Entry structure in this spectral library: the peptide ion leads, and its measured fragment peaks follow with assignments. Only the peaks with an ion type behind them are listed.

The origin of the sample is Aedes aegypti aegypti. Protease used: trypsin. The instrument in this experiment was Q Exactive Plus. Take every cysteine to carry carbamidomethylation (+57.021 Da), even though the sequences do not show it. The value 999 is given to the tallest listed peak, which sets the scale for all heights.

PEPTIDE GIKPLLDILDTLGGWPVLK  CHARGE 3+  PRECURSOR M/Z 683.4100
129.102	575	y1-H2O
130.086	69	y1-NH3
143.118	114	a2
147.113	138	y1
159.091	116	imm(W)
169.133	108	PV-CO internal
171.112	52	b2
183.149	55	PL-CO internal
187.144	244	TL-CO internal
197.128	150	PV internal
199.071	30	DT-H2O internal
201.123	66	LD-CO internal
211.144	72	PL internal
215.139	75	TL internal
217.082	82	DT internal
229.118	116	LD internal
260.197	183	y2
301.128	49	GGW internal
310.212	101	PVL internal
312.155	93	LDT-H2O internal
324.227	52	PLL internal
330.167	40	LDT internal
342.202	68	LLD internal
398.180	66	GGWP internal
439.255	176	PLLD internal
452.322	34	IKPL internal
456.318	653	y4
509.343	37	b5
552.337	82	PLLDI internal
622.432	68	b6
642.396	68	y5
665.422	41	PLLDIL internal
699.418	154	y6
737.455	370	b7
756.438	999	y7
832.522	33	b8-H2O
850.538	303	b8
869.520	156	y8
963.622	63	b9
970.571	88	y9
1067.592	57	y10-H2O
1078.655	79	b10
1085.595	127	y10
1161.690	79	b11-H2O
1179.693	77	b11
1198.680	31	y11
P(correct): 99%

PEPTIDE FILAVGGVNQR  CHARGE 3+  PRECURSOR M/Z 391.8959
112.087	15	imm(R-NH3)
115.051	29	GG internal
120.081	481	imm(F)
129.102	207	VG-CO internal
143.118	46	AV-CO internal
157.096	58	VG internal
157.134	60	LA-CO internal
158.092	18	y1-NH3
171.112	27	AV internal
175.119	193	y1
185.128	131	LA internal
214.118	42	VN internal
227.175	46	IL internal
233.165	521	a2
243.109	49	NQ internal
258.647	39	y4++
261.159	406	b2
284.198	33	LAV internal
286.150	75	y2-NH3
298.212	42	ILA internal
303.178	127	y2
374.244	270	b3
400.193	224	y3-NH3
417.220	999	y3
445.281	178	b4
516.289	108	y4
556.286	31	y5-NH3
573.308	136	y5
630.330	460	y6
729.403	71	y7
800.438	47	y8
P(correct): 99%

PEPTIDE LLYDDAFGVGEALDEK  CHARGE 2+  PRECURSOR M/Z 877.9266
120.081	84	imm(F)
129.102	71	y1-H2O
130.086	43	y1-NH3
136.076	662	imm(Y)
147.113	90	y1
187.071	51	DA internal
199.180	999	a2
227.175	623	b2
249.160	71	LY-CO internal
251.102	50	YD-CO internal
258.108	64	GEA internal
258.145	142	y2-H2O
276.156	205	y2
277.155	56	LY internal
279.097	98	YD internal
300.155	81	ALD internal
302.098	124	DDA internal
334.140	45	DAF internal
390.238	42	b3
391.183	277	y3
394.124	320	YDD internal
449.166	60	DDAF internal
465.161	132	YDDA internal
504.266	183	y4
507.208	62	LYDD internal
575.303	301	y5
602.278	52	b5-H2O
620.292	50	b5
691.327	33	b6
704.346	84	y6
761.366	756	y7
860.433	188	y8
917.455	771	y9
1046.515	33	y10-H2O
1064.524	509	y10
1135.561	222	y11
1250.589	177	y12
1365.615	260	y13
1528.679	266	y14
P(correct): 99%

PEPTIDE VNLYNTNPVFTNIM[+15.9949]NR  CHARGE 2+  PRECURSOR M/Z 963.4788
120.081	176	imm(F)
136.076	348	imm(Y)
175.119	116	y1
198.087	72	NT-H2O internal
200.139	77	NL-CO internal
214.118	937	b2
216.098	190	NT internal
228.134	129	NL internal
277.154	74	LY internal
278.113	120	YN internal
289.161	74	y2
327.202	504	b3
391.197	125	NLY internal
436.195	97	y3
445.247	105	PVFT internal
490.266	69	b4
663.324	131	y5
700.371	132	y6-CH4SO
764.370	294	y6
802.373	102	b7-NH3
847.443	193	y7-CH4SO
911.438	398	y7
1010.502	98	y8
1043.563	739	y9-CH4SO
1107.561	999	y9
1157.599	220	y10-CH4SO
1221.602	229	y10
1258.660	251	y11-CH4SO
1322.656	266	y11
1372.698	202	y12-CH4SO
1419.666	70	y12-NH3
1436.697	240	y12
P(correct): 99%

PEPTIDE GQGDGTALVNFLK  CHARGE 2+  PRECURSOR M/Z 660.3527
101.072	143	imm(Q)
120.081	975	imm(F)
129.102	633	y1-H2O
130.087	269	y1-NH3
147.113	455	y1
169.061	820	b2-NH3
186.087	999	b2
186.123	447	VN-CO internal
214.118	356	VN internal
243.108	206	b3
260.197	219	y2
327.205	132	LVN internal
341.108	169	b4-NH3
361.186	123	VNF internal
407.267	186	y3
521.310	478	y4
620.378	441	y5
733.463	375	y6
804.498	479	y7
905.545	128	y8
962.566	286	y9
1134.615	595	y11
P(correct): 99%

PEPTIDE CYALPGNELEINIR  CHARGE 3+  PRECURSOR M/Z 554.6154
102.055	280	imm(E)
133.043	67	a1
136.076	177	imm(Y)
155.082	42	PG internal
175.119	297	y1
215.139	88	EL-CO internal
225.123	39	EL-H2O internal
226.081	44	NE-H2O internal
228.134	59	IN internal
243.133	84	EL internal
244.093	53	NE internal
269.124	162	PGN internal
271.176	42	y2-NH3
288.204	66	y2
296.106	183	a2
324.101	202	b2
357.177	31	NEL internal
385.217	55	y3-NH3
395.138	822	b3
398.166	252	PGNE internal
402.245	231	y3
480.228	73	a4
508.222	262	b4
511.251	50	PGNEL internal
515.329	539	y4
626.361	116	y5-H2O
644.372	999	y5
662.295	60	b6
757.455	379	y6
776.338	48	b7
868.488	38	y7-H2O
877.382	36	a8
905.383	92	b8
P(correct): 99%